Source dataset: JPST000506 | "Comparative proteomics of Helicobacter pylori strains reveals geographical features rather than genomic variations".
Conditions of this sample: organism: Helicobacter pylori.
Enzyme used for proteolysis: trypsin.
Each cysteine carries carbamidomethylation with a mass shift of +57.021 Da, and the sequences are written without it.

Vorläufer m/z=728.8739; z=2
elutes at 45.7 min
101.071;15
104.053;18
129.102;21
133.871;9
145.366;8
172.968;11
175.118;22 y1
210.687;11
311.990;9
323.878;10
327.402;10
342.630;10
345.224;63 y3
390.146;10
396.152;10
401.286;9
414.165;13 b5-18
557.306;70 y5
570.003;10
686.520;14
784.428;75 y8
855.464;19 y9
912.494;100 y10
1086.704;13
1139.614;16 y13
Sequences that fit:
  ESTGGLGAGGIPDIGR [strong, 90%]
Intensity explained: 66%
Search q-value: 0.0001
Protein's organism: Helicobacter pylori
Precursor neutral mass: 1455.733 Da
Order not fixed by the main ion series: E1-T3, G4-L6, G9-I11, P12-D13, I14-G15